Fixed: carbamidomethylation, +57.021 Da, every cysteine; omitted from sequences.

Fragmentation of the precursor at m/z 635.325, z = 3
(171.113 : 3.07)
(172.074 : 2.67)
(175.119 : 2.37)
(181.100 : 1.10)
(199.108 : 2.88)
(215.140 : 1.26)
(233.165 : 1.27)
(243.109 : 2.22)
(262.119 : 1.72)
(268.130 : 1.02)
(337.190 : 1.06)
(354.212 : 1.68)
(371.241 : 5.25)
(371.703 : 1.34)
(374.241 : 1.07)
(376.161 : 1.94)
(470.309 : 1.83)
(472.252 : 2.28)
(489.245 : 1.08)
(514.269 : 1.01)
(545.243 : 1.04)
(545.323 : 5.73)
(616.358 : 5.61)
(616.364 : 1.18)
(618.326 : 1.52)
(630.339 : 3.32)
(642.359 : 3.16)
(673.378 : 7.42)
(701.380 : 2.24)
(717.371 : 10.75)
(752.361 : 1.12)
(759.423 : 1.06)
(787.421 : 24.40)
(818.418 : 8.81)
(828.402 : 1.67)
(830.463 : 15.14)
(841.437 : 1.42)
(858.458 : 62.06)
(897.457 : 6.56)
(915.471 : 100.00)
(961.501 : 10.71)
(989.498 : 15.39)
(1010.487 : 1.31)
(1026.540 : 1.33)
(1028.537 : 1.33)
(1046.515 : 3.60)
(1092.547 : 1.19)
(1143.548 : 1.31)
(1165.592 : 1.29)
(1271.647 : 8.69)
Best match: RFLGAAGNAMPTSCVPVR
How sure: almost certain
Modifications: only the fixed ones
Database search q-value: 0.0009
Order taken from the database: R1-A5, P16-V17
Fragment ions: 175.119 (y1); 371.241 (y3); 470.309 (y4); 630.339 (y5); 717.371 (y6); 818.418 (y7); 915.471 (y8); 1046.515 (y9); 545.323 (b5); 616.358 (b6); 673.378 (b7); 337.190 (b7(2+)); 787.421 (b8); 858.458 (b9); 989.498 (b10); 354.212 (y3-NH3); 897.457 (y8-H2O); 841.437 (b9-NH3); 759.423 (a8); 830.463 (a9); 961.501 (a10); 171.113 (int(LG)); 199.108 (int(PT)); 243.109 (int(AGN))

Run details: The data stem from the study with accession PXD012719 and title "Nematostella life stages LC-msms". Source organism: Nematostella vectensis. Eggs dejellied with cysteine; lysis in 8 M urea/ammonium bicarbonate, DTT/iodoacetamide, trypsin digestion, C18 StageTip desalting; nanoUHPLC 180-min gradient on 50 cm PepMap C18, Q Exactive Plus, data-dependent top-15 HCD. Digestion enzyme: trypsin. Note that fragments of known charge are reported as if singly charged.